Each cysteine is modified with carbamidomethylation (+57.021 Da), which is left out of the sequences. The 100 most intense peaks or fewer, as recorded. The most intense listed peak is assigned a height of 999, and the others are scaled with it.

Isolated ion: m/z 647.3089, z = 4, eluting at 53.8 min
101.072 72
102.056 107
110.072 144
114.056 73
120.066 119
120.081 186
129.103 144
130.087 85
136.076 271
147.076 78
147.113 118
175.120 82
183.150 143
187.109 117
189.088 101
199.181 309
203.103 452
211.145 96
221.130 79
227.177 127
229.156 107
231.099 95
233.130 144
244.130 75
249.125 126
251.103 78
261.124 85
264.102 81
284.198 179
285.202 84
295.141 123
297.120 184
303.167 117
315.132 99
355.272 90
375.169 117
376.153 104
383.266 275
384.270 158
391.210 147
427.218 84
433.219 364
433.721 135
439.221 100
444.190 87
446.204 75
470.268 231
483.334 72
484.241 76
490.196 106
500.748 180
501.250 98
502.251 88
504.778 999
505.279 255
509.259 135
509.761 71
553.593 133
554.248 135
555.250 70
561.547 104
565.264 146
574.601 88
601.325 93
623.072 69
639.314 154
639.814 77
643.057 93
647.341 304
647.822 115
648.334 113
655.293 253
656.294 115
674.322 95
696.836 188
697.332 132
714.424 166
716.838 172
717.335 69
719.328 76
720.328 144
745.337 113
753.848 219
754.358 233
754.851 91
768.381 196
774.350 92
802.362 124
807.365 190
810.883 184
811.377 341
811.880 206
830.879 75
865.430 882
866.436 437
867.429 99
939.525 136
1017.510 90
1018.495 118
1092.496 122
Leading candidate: FSRPSKDAQPYDNNTPLTDYEK, 99%
PTMs: none | Mass error: +1.2 ppm | Cleavages seen: 12 of 21 | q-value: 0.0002 | Organism: Marchantia polymorpha | Precursor neutral mass: 2585.206 Da | Residues the ladder does not order: F1-R3, P4-Q9, P10-Y11, Y20-E21
Fragment assignments: 101.072 is immonium Q, 102.056 is immonium E, 120.081 is immonium F, 129.103 is y1-H2O, 130.087 is y1-NH3, 136.076 is immonium Y, 147.113 is y1, 315.132 is int DAQ, 376.153 is int PYD, 391.210 is b3, 427.218 is int PLTD, 433.219 is y7²⁺, 433.721 is y7²⁺ isotope, 439.221 is y3, 490.196 is int PYDN, 500.748 is b9-NH3²⁺, 501.250 is b9-NH3²⁺ isotope, 509.259 is b9²⁺, 509.761 is b9²⁺ isotope, 554.248 is y4, 555.250 is y4 isotope, 574.601 is b15³⁺, 639.314 is b11²⁺, 639.814 is b11²⁺ isotope, 643.057 is prec-NH3⁴⁺, 655.293 is y5, 656.294 is y5 isotope, 696.836 is b12²⁺, 697.332 is b12²⁺ isotope, 719.328 is int PLTDYE, 745.337 is b13-NH3²⁺, 753.848 is b13²⁺, 768.381 is y6, 802.362 is b14-NH3²⁺, 810.883 is b14²⁺, 865.430 is y7, 866.436 is y7 isotope, 1017.510 is b9

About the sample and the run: The sample analysed here came from Marchantia polymorpha. Proteolytic enzyme: trypsin. Note that the data were acquired on Q Exactive with HCD fragmentation.